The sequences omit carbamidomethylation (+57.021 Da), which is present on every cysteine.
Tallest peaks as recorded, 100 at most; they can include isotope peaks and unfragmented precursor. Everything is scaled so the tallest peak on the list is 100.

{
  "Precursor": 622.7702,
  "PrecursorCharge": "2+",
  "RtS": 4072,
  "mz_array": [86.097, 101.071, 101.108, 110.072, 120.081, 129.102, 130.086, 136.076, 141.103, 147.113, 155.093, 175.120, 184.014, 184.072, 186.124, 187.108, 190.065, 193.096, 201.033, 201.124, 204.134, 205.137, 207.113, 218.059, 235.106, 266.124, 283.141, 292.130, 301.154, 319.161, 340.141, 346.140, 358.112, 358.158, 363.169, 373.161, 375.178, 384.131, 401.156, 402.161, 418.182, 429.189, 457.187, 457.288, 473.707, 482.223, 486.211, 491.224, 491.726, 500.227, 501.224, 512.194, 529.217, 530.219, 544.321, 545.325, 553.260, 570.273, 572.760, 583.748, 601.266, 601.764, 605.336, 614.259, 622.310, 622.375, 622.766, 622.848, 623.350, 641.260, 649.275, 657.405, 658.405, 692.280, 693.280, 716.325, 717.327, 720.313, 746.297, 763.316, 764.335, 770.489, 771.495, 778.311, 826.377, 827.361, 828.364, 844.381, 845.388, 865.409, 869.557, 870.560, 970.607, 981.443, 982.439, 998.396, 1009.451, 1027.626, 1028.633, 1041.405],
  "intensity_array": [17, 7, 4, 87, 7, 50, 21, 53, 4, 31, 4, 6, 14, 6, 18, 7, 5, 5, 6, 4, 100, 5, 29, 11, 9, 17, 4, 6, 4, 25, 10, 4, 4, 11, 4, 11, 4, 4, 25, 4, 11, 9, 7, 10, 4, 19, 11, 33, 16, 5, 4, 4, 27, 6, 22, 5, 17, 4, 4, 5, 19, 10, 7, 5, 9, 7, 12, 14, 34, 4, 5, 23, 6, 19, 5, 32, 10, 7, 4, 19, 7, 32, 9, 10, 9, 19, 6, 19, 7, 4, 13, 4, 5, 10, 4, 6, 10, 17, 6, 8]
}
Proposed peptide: (carb)-GYHQYAYDGK (confident, 99%)
Molecular formula: C56H73N15O18 | Mass error: +0.0 ppm | Backbone bonds with an ion: 9 of 9 | Order taken from the database: none
Labelled peaks: 101.071 [immonium Q]; 101.108 [immonium K]; 110.072 [immonium H]; 129.102 [y1-H2O]; 130.086 [y1-NH3]; 136.076 [immonium Y]; 147.113 [y1]; 186.124 [y2-H2O]; 187.108 [y2-NH3]; 204.134 [y2]; 205.137 [y2 M+1]; 207.113 [internal-YA-CO]; 235.106 [internal-YA]; 266.124 [internal-HQ]; 292.130 [internal-QY]; 301.154 [y3-H2O]; 319.161 [y3]; 363.169 [internal-QYA]; 373.161 [a3]; 401.156 [b3]; 402.161 [b3 M+1]; 429.189 [internal-YHQ]; 482.223 [y4]; 491.224 [y8++]; 491.726 [y8++ M+1]; 500.227 [internal-HQYA]; 501.224 [a4]; 512.194 [b4-NH3]; 529.217 [b4]; 530.219 [b4 M+1]; 553.260 [y5]; 572.760 [y9++]; 614.259 [precursor-NH3++]; 622.766 [precursor++]; 692.280 [b5]; 693.280 [b5 M+1]; 716.325 [y6]; 717.327 [y6 M+1]; 763.316 [b6]; 826.377 [y7-H2O]; 827.361 [y7-NH3]; 828.364 [y7-NH3 M+1]; 844.381 [y7]; 845.388 [y7 M+1]; 981.443 [y8]; 982.439 [y8 M+1]; 1041.405 [b8]

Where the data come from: Species of origin: Homo sapiens. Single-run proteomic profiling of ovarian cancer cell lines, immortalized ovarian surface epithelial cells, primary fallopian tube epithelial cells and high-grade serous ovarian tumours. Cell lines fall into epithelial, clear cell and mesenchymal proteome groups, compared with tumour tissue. Recorded for this sample: material: high-grade serous ovarian tumour tissue; clinical group: high-grade serous ovarian cancer. The fragmentation method was HCD.